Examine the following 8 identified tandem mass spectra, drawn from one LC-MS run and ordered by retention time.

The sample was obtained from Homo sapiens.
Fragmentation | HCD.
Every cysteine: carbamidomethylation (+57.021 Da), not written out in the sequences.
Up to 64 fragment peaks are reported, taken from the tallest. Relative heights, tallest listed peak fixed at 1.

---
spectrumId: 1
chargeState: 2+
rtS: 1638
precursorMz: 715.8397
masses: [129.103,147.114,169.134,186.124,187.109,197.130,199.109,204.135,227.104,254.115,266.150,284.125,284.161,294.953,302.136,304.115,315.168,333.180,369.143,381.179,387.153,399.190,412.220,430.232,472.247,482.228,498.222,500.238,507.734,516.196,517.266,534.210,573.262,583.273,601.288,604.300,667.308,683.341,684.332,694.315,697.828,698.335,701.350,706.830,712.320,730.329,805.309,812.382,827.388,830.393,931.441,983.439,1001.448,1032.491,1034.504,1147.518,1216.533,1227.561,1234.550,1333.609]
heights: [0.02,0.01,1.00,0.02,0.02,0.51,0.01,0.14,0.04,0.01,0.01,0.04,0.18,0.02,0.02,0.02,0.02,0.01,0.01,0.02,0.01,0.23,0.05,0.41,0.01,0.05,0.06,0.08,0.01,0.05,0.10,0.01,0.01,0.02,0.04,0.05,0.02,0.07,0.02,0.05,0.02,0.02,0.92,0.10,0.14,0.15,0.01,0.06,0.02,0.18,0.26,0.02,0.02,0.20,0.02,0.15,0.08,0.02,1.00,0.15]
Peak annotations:
y12 1234.55
a2 169.13
y7 701.35
b2 197.13
y4 430.23
y9 931.44
b4 399.19
y10 1032.49
y8 830.39
b3 284.16
b7 730.33
y11 1147.52
y13 1333.61
y2 204.14
b7-H2O 712.32
prec-H2O++ 706.83
y5 517.27
b5 500.24
y12-H2O 1216.53
y7-H2O 683.34
internal PSSPE 498.22
y8-H2O 812.38
b5-H2O 482.23
y6 604.30
y4-H2O 412.22
b6 601.29
internal EP 227.10
internal PEG 284.13
b6-H2O 583.27
internal SDT 304.12
b10-H2O 983.44
b10 1001.45
internal VSD 302.14
y3-H2O 315.17
y1-H2O 129.10
y2-H2O 186.12
y13++ 667.31
y2-NH3 187.11
b8 827.39
b4-H2O 381.18
y1 147.11
y3 333.18
b3-H2O 266.15
a5 472.25
internal EP-CO 199.11
Match: PVSDTTEPSSPEGK
Confidence: very high, 99%
Mods: none; Order taken from the database: none

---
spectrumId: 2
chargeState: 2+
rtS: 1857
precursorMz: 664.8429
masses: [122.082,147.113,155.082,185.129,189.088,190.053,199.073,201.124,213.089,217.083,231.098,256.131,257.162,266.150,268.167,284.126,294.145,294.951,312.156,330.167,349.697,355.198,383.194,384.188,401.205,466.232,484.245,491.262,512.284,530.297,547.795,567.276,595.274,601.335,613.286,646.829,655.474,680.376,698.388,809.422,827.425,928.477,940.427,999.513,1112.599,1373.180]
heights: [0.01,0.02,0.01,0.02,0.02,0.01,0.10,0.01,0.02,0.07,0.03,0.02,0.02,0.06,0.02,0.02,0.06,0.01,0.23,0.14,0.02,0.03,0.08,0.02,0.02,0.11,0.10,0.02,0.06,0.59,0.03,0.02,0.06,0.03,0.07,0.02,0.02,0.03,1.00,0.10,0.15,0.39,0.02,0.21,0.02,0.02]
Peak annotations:
y7 698.39
y5 530.30
y9 928.48
b3-H2O 312.16
y10 999.51
y8 827.43
b3 330.17
b2-H2O 199.07
b5-H2O 484.25
y8-H2O 809.42
b4-H2O 383.19
b6-H2O 613.29
b2 217.08
y5-H2O 512.28
internal PAP 266.15
y11-H2O++ 547.80
internal TE 231.10
y7-H2O 680.38
y6 601.34
internal TE-H2O 213.09
y11 1112.60
internal PGTQ 384.19
a2 189.09
b4 401.21
y1 147.11
internal PGT 256.13
internal LA 185.13
y2-H2O 257.16
y7++ 349.70
internal SL 201.12
internal PG 155.08
Match: ESLATEPAPGTQK
Confidence: very high, 99%
Mods: none; Order taken from the database: E1-S2, P9-Q12

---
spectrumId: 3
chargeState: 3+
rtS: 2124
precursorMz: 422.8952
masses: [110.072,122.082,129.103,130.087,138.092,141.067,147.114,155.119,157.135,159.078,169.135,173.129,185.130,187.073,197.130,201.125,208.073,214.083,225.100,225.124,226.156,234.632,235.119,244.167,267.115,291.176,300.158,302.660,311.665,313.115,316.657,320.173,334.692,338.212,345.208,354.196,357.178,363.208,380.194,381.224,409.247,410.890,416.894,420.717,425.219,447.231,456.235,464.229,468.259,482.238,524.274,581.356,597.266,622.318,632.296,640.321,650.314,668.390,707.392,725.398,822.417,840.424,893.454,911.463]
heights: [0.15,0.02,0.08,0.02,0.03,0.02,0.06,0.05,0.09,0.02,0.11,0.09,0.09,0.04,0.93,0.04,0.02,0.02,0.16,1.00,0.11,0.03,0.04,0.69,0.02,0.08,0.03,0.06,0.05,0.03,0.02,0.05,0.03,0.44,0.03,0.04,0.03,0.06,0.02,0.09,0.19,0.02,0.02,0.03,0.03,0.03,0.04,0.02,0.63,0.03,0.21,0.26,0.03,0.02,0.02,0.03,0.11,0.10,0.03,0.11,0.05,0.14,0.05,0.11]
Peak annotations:
b2-H2O 225.12
y2 244.17
y4 468.26
b3-H2O 338.21
b5-H2O 524.27
b4-H2O 409.25
internal SH 225.10
immonium H 110.07
y8 840.42
y2-H2O 226.16
y7 725.40
y9 911.46
internal IA-CO 157.14
internal SL-CO 173.13
internal IA 185.13
y3 381.22
y1-H2O 129.10
y5++ 291.18
y1 147.11
y8-H2O 822.42
y9-H2O 893.45
internal HP 235.12
internal SL 201.13
y9++ 456.24
internal AD 187.07
y7-H2O++ 354.20
y8++ 420.72
internal SLSH 425.22
y6++ 334.69
y9-H2O++ 447.23
y7-H2O 707.39
y4++ 234.63
internal IAD 300.16
internal IADG 357.18
internal AD-CO 159.08
y1-NH3 130.09
prec-H2O+++ 416.89
Match: (ac)-TVIADGSLSHPK
Confidence: very high, 99%
Mods: acetylation on the N-terminus; Order taken from the database: T1-I3

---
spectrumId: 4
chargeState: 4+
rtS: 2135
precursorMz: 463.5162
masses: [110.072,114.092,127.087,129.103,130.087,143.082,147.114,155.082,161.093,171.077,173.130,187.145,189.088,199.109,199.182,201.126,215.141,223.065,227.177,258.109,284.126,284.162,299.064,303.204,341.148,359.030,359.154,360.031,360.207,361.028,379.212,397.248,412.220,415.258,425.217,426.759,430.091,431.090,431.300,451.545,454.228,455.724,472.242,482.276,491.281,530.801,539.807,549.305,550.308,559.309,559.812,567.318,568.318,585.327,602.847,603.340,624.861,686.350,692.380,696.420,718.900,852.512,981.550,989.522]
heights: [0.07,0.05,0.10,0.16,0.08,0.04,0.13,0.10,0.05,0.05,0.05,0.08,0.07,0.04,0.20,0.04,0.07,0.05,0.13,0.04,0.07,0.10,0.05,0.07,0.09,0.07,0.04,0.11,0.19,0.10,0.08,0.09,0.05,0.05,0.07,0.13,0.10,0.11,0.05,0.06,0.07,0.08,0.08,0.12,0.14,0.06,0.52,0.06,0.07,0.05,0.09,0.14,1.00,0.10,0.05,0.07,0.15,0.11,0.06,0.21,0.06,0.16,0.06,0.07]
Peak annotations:
y11++ 568.32
y10++ 539.81
y6 696.42
a2 199.18
y10+++ 360.21
y1-H2O 129.10
y8 852.51
y12++ 624.86
y9++ 491.28
y8++ 426.76
b2 227.18
y1 147.11
y9-H2O++ 482.28
internal GP-CO 127.09
internal GP 155.08
b6-H2O 585.33
b4-H2O 397.25
internal GPEG 341.15
y11+++ 379.21
y1-NH3 130.09
internal TI-CO 187.15
internal GPE 284.13
y3 303.20
immonium H 110.07
b6 603.34
internal ST 189.09
internal TI 215.14
y10-H2O++ 530.80
y9 981.55
y14++ 718.90
internal ST-CO 161.09
y4 431.30
b4 415.26
internal LS-CO 173.13
y11-H2O++ 559.31
internal ST-H2O 171.08
internal LS 201.13
Match: ILSTSTIGPEGVHQKGVK
Confidence: very high, 99%
Mods: none; Order taken from the database: S3-T4, S5-T6, G11-V12, H13-Q14, G16-V17

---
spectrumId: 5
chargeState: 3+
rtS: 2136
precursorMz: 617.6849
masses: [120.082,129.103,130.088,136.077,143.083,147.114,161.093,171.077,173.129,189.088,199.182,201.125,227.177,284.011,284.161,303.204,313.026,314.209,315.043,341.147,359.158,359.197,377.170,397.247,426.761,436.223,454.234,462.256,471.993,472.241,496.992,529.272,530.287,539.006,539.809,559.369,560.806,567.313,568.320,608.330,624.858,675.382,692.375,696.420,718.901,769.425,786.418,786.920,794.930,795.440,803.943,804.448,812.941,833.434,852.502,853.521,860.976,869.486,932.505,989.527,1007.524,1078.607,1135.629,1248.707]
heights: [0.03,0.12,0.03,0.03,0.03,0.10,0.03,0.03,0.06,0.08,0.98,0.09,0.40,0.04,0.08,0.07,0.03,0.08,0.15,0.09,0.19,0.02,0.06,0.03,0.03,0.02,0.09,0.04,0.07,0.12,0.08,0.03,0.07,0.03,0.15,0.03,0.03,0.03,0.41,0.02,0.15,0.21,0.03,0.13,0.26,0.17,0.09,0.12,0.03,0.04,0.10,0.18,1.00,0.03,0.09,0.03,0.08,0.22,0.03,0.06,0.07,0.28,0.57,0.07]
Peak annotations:
y16++ 812.94
a2 199.18
y11 1135.63
y11++ 568.32
b2 227.18
y10 1078.61
y14++ 718.90
y17++ 869.49
y13++ 675.38
y16-H2O++ isotope 804.45
y15++ 769.43
y10++ 539.81
y12++ 624.86
y6 696.42
y1-H2O 129.10
y16-H2O++ 803.94
y1 147.11
internal LS 201.13
y8 852.50
internal GPEG 341.15
internal ST 189.09
y17-NH3++ 860.98
b3 314.21
y3 303.20
y12 1248.71
internal STST 377.17
internal LS-CO 173.13
internal ST-CO 161.09
internal ST-H2O 171.08
b16-NH3++ 794.93
y1-NH3 130.09
y5 559.37
b4-H2O 397.25
y8++ 426.76
internal STIG 359.20
Match: ILSTSTIGPEGVHQKGVK
Confidence: very high, 99%
Mods: none; Order taken from the database: P9-E10, G11-V12, Q14-K15, G16-V17

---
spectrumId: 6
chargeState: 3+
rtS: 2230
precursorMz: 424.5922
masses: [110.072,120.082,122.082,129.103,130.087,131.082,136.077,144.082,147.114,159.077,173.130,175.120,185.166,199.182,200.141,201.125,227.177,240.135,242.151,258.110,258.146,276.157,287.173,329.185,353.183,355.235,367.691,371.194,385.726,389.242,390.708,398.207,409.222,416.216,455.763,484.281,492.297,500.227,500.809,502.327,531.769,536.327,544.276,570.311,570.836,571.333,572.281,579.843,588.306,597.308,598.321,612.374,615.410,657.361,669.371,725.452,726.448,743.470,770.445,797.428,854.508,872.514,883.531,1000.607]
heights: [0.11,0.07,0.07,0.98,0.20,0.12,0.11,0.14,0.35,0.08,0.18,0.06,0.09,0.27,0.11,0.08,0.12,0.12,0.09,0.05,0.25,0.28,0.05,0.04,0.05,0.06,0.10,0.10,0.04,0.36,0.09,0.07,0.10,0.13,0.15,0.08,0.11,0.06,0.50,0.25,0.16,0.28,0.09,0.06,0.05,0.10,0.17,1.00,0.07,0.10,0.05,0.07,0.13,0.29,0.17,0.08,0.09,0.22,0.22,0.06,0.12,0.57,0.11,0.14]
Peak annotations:
y10++ 579.84
y1-H2O 129.10
y7 872.51
y8++ 500.81
y3 389.24
y1 147.11
b6 657.36
y9++ 536.33
y2 276.16
internal II-CO 199.18
y4 502.33
y2-H2O 258.15
b7 770.45
y6 743.47
y1-NH3 130.09
a2 173.13
y8 1000.61
internal SAKE 416.22
y5 615.41
y7-H2O 854.51
internal II 227.18
internal SA-CO 131.08
internal AK 200.14
b8 883.53
y8-NH3++ 492.30
y10-NH3++ 571.33
internal EQI 371.19
internal QI 242.15
y6-NH3 726.45
b2 201.13
internal EQII 484.28
internal SA 159.08
internal QII 355.24
internal EQI-H2O 353.18
internal SAK 287.17
y10-H2O++ 570.84
internal EQ 258.11
b6++ 329.19
b7++ 385.73
Match: ISAKEQIILEK
Confidence: very high, 99%
Mods: none; Order taken from the database: none

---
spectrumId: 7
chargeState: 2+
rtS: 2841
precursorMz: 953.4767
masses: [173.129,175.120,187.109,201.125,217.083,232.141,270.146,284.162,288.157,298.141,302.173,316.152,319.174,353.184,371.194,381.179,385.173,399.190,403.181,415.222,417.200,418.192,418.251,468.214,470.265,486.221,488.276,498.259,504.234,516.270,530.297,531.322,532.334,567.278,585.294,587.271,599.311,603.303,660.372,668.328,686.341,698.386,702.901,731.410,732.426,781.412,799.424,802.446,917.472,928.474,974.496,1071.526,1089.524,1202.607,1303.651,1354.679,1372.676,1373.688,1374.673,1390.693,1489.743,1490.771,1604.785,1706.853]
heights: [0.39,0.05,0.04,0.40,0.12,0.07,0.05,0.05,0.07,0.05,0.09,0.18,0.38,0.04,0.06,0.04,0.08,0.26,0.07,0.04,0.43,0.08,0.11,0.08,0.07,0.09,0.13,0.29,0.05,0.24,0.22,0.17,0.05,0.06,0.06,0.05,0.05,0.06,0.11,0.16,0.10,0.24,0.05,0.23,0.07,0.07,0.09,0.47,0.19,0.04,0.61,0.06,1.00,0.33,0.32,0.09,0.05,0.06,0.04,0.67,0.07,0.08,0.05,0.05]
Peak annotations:
y11 1089.52
y14 1390.69
y10 974.50
y8 802.45
b4 417.20
b2 201.13
a2 173.13
y3 319.17
y12 1202.61
y13 1303.65
b5-H2O 498.26
b4-H2O 399.19
b5 516.27
y7 731.41
y9 917.47
internal VTD 316.15
y5 531.32
a5 488.28
internal TD 217.08
y6 660.37
b7-H2O 686.34
b8-H2O 799.42
b3 302.17
internal VST 288.16
y2 232.14
b6-H2O 585.29
y14-H2O isotope 1373.69
b6 603.30
y16 1604.79
y14-H2O 1372.68
b3-H2O 284.16
y1 175.12
internal VST-H2O 270.15
internal VTD-H2O 298.14
internal VTDV 415.22
internal VS 187.11
Match: TVTDVSTIDGN(deam)AAELVSGR
Confidence: very high, 99%
Mods: deamidation on N11; Order taken from the database: T1-V2, L15-V16

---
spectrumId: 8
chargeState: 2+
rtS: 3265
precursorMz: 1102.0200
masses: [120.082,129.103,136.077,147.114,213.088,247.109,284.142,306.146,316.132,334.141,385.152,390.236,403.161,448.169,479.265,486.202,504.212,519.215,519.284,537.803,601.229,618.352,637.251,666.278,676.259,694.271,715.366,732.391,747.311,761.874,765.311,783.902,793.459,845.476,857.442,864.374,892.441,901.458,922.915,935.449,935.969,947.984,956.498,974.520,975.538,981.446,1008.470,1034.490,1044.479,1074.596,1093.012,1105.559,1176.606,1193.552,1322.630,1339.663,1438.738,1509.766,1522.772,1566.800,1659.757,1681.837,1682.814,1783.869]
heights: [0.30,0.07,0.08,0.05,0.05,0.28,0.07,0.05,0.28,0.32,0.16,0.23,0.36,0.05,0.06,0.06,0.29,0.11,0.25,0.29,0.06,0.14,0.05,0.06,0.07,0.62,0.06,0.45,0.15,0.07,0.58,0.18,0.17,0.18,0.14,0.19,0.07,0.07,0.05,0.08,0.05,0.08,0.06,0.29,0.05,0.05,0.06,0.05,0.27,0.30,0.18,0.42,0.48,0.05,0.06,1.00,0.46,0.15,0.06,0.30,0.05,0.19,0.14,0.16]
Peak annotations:
y11 1339.66
b7 694.27
b8 765.31
y10 1176.61
y12 1438.74
y6 732.39
y9 1105.56
b4-H2O 403.16
b3 334.14
y14 1566.80
immonium F 120.08
y8 974.52
b5-H2O 504.21
b2 247.11
b3-H2O 316.13
y4 519.28
y3 390.24
y15 1681.84
b9 864.37
y7 845.48
prec-H2O++ 1093.01
y14++ 783.90
y13 1509.77
y5 618.35
y17++ 935.45
immonium Y 136.08
y1-H2O 129.10
b7-H2O 676.26
y6-NH3 715.37
y11-NH3 1322.63
y8-H2O 956.50
a7 666.28
b6 637.25
y1 147.11
a3 306.15
Match: (ac)-GFSSTDGAVYAMEINVEKDK
Confidence: very high, 99%
Mods: acetylation on the N-terminus; Order taken from the database: G1-F2, S4-T5, K18-D19